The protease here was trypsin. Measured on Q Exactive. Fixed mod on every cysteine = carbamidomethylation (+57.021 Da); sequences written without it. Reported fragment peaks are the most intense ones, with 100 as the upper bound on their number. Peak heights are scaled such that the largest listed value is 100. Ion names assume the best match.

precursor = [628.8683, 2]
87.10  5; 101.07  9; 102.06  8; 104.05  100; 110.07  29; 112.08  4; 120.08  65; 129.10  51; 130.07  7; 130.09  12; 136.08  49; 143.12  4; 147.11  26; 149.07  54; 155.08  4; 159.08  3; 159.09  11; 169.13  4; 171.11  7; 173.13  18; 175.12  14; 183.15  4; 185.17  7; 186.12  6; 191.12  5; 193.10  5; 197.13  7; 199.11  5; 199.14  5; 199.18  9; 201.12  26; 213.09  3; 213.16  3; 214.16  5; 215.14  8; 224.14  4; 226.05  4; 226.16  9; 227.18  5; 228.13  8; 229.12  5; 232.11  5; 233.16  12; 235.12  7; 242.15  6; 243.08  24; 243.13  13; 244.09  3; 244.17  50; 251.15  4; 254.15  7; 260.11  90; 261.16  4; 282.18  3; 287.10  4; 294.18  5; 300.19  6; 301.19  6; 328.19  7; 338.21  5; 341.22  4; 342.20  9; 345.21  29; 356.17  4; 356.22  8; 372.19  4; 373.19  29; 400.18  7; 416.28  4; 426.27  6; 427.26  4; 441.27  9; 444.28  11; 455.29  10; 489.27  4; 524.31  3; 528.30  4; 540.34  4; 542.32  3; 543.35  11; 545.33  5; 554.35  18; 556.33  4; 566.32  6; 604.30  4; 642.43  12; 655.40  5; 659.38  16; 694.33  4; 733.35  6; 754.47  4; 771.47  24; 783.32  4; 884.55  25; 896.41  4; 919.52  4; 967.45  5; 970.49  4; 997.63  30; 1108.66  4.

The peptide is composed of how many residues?
Residues: 11.

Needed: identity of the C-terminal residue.
K = lysine.

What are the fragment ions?
imm Q at 101.07, imm E at 102.06, imm M at 104.05, y1-H2O at 129.10, y1-NH3 at 130.09, y1 at 147.11, internal-TP-CO at 171.11, internal-VT-CO at 173.13, internal-TP at 199.11, internal-VV at 199.14, internal-LL-CO at 199.18, internal-VT at 201.12, internal-QL-CO at 214.16, internal-LE-CO at 215.14, y2-H2O at 226.16, internal-LL at 227.18, internal-EV at 229.12, a2 at 232.11, internal-QL at 242.15, b2-NH3 at 243.08, internal-LE at 243.13, y2 at 244.17, b2 at 260.11, internal-VVT-H2O at 282.18, internal-VVT at 300.19, y3-NH3 at 328.19, internal-LLE-H2O at 338.21, internal-LEV at 342.20, y3 at 345.21, b3-NH3 at 356.17, internal-LLE at 356.22, b3 at 373.19, y4-H2O at 426.27, y4-NH3 at 427.26, internal-LEVV at 441.27, y4 at 444.28, internal-LLEV at 455.29, y5 at 543.35, y8 at 884.55, y9 at 997.63, y10-NH3 at 1108.66

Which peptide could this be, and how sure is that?
MQLLEVVVTPK
Conf.: high, 99%

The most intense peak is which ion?
That's imm M at m/z 104.05, in other words the immonium ion of methionine.

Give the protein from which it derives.
Trifunctional enzyme subunit alpha, mitochondrial (M513_12654, A0A085N3Q2), residues 505 to 515.

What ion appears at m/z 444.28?
The m/z 444.28 peak is y4, meaning the last 4 residues (VTPK), charge 1+.

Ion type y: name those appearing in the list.
y1, y2, y3, y4, y5, y8 and y9.